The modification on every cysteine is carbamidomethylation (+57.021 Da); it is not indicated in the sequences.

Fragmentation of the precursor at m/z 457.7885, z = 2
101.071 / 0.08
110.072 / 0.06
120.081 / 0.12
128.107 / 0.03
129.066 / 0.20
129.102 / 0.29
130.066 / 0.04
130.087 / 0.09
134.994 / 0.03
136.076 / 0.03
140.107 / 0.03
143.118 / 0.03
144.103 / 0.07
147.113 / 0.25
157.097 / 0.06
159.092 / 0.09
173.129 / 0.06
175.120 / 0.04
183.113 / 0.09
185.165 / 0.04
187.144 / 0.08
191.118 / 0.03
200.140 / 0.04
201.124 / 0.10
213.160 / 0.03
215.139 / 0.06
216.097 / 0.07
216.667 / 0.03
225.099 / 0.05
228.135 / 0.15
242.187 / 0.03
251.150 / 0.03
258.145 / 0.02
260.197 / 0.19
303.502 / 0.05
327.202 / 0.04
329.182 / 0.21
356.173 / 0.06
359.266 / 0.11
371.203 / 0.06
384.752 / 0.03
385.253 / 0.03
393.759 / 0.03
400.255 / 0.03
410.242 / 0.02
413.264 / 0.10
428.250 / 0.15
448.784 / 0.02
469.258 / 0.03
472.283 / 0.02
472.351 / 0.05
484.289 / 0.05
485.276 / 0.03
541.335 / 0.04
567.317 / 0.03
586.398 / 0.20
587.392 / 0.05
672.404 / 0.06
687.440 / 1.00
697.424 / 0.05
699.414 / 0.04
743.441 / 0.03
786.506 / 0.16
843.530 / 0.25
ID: QVTINLVK (very likely, 90%) or QVTINVLK (long shot, 5%)
Calculated mass: 913.5597 Da
Mass error: +3.0 ppm
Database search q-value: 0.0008
Residues whose order the peaks leave open: I4-N5, L6-V7
Matched peaks (best match):
101.071	a1
129.102	y1-H2O
130.087	y1-NH3
147.113	y1
173.129	VT-CO internal
183.113	VT-H2O internal
185.165	LV-CO internal
187.144	TI-CO internal
200.140	a2
201.124	VT internal
213.160	LV internal
215.139	TI internal
228.135	b2
327.202	NLV internal
329.182	b3
359.266	y3
384.752	y7-H2O 2+
393.759	y7 2+
428.250	VTIN internal
448.784	precursor-H2O 2+
586.398	y5
687.440	y6
786.506	y7

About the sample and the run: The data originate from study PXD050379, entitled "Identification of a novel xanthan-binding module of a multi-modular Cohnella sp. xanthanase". The sample is from Cohnella sp. The sample: strain: 56 VKM B-36720; genome: JAZDQE000000000; material: culture supernatant (secretome); extract: in-gel tryptic digest. The protease used was trypsin. Spectra were acquired by HCD fragmentation; the instrument was Q Exactive HF.